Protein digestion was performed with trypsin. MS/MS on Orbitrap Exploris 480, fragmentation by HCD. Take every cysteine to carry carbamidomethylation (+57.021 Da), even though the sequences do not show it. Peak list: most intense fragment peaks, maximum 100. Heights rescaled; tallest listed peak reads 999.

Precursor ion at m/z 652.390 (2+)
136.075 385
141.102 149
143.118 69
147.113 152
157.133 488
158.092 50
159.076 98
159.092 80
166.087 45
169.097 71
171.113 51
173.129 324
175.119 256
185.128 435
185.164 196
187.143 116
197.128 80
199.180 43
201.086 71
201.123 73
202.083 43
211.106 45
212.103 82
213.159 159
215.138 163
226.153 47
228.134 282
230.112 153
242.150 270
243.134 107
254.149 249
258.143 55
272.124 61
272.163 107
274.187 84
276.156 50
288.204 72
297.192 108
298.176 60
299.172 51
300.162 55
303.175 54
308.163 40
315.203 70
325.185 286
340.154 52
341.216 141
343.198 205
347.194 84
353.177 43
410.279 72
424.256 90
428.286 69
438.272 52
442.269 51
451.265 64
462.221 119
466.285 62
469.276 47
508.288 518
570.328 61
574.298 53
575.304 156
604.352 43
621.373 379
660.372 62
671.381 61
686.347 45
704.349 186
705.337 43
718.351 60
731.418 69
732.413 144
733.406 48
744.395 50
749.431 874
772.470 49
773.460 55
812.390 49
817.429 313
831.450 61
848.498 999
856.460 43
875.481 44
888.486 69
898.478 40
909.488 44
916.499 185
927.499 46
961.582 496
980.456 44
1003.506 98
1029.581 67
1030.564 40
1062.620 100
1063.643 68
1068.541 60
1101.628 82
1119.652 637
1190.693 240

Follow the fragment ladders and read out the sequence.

The precursor ion (m/z 652.390, charge 2+) has a neutral mass of 1302.765 Da.

Take water plus a proton (19.018) as the start and read the y series from the C-terminus:
y1 175.119: +156.101 = R
y2 288.204: +113.085 = L/I
y3 451.265: +163.061 = Y
y4 508.288: +57.023 = G
y5 621.373: +113.085 = L/I
y6 749.431: +128.058 = Q
y7 848.498: +99.067 = V
y8 961.582: +113.084 = L/I
y10 1119.652: +158.070 = a gap, perhaps A + S, or G + T
y11 1190.693: +71.041 = A
The gap from the last y ion to the whole peptide (MH+) is 113.08, which corresponds to L/I

In the b series, reading runs from the N-terminus and begins at a proton (1.007):
b2 185.128: +184.121 = a gap, perhaps A + L/I
b3 242.150: +57.022 = G
b4 343.198: +101.048 = T

Sequence matched: LAGTLVQLGYLR (theoretical mass 1302.766 Da). Note that the steps do not separate L from I.

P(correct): 0.99
Annotated peaks:
- 136.075: immonium Y
- 143.118: internal-LG-CO
- 157.133: a2+
- 158.092: y1-NH3+
- 159.076: internal-GT
- 171.113: internal-LG
- 175.119: y1+
- 185.128: b2+
- 185.164: internal-LV-CO
- 187.143: internal-TL-CO
- 197.128: internal-TL-H2O
- 212.103: internal-AGT-H2O
- 213.159: internal-LV
- 215.138: internal-TL
- 230.112: internal-AGT
- 242.150: b3+
- 254.149: internal-GTL-H2O
- 272.163: internal-GTL
- 288.204: y2+
- 299.172: internal-QLG
- 315.203: a4+
- 325.185: b4-H2O+
- 343.198: b4+
- 438.272: b5-H2O+
- 442.269: internal-TLVQ
- 451.265: y3+
- 508.288: y4+
- 621.373: y5+
- 749.431: y6+
- 848.498: y7+
- 961.582: y8+
- 1119.652: y10+
- 1190.693: y11+
Likely interfering peptide: VQLQTTQGAIVIELDAEK/3 at m/z 652.69, with y1+ 147.113, b2+ 228.134, y2+ 276.156, b3+ 341.216, y3+ 347.194, y4+ 462.221, b4+ 469.276, b5+ 570.328, y5+ 575.304, y6+ 704.349, y7+ 817.429, y8+ 916.499, y9+ 1029.581